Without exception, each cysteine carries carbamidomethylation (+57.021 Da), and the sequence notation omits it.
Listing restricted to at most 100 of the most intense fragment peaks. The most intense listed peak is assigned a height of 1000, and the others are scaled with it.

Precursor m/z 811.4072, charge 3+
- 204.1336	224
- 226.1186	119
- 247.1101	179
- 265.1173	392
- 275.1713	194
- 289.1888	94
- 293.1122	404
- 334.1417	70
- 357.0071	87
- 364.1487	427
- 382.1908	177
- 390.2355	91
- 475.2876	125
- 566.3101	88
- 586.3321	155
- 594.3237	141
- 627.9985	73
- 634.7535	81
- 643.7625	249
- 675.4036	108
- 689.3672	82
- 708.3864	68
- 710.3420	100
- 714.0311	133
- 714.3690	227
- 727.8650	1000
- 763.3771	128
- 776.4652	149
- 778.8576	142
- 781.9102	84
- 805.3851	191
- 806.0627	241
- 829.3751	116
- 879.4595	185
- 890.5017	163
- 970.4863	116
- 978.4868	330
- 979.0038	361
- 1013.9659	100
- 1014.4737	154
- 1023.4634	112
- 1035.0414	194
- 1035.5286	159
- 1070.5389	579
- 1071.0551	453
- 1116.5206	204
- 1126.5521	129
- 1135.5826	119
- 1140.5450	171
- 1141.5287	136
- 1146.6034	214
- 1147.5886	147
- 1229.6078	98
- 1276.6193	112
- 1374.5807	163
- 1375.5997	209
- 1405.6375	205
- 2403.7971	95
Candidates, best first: {"YEAISANRIEEEHNTTVSIAGK": 0.99}
PTMs: none
Calculated mass: 2431.1979 Da
Share of listed intensity explained: 37%
Bond coverage: 12 of 21
Taxon: Bacillus atrophaeus
Neutral mass: 2431.200 Da
Residues the ladder does not order: Y1-E2, S5-E10, T16-V17, S18-I19, G21-K22
Fragment matches: [(204.1336, "y2"), (265.1173, "a2"), (275.1713, "y3"), (293.1122, "b2"), (364.1487, "b3"), (475.2876, "y5"), (675.4036, "y7"), (776.4652, "y8"), (890.5017, "y9"), (978.4868, "y18 2+"), (1013.9659, "b18-H2O 2+"), (1014.4737, "b18-NH3 2+"), (1035.0414, "y19 2+"), (1070.5389, "y20 2+"), (1126.5521, "y21-NH3 2+"), (1147.5886, "b10"), (1276.6193, "b11"), (1405.6375, "b12")]

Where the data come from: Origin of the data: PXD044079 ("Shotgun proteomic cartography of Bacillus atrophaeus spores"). The sample analysed here came from Bacillus atrophaeus ATCC 9372. Sample details: strain: ATCC 9372; material: spores; extract: SDS-PAGE single band, trypsin digest. Proteolysis: trypsin. Tandem mass spectra were obtained on Q Exactive HF.